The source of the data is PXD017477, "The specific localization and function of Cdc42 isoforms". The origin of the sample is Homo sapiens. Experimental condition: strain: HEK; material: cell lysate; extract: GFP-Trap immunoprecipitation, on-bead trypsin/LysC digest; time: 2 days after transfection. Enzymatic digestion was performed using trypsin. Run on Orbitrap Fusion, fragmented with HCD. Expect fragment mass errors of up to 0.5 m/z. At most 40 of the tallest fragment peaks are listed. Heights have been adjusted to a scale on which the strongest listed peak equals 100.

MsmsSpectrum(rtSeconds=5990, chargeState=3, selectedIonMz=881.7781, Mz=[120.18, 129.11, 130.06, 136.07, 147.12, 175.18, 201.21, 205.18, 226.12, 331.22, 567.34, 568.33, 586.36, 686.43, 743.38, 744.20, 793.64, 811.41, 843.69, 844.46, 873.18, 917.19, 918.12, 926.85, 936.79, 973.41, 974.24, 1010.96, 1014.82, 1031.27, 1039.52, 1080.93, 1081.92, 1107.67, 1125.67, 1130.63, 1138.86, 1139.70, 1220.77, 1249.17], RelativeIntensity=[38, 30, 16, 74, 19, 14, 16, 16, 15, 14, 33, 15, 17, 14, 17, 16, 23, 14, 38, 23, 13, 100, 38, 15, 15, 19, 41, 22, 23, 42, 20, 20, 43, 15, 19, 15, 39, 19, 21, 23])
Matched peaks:
147.12  y1
331.22  y3
686.43  y6
743.38  y13^2
843.69  y15^2
917.19  y16^2
973.41  y17^2
1080.93  y19^2
1138.86  y20^2
205.18  b2
811.41  b7
129.11  y1-18
120.18  imm. F
136.07  imm. Y
Top candidate: FGYDTNLFTVVQGEMRVPEEALK
Conf.: fairly confident, 90%
Mods: none
Calculated mass: 2642.3050 Da
Share of listed intensity explained: 44%
Backbone bonds with an ion: 10 of 22
Source protein: Centrosomal protein of 170 kDa (CEP170, Q5SW79)
Position in protein: 89-111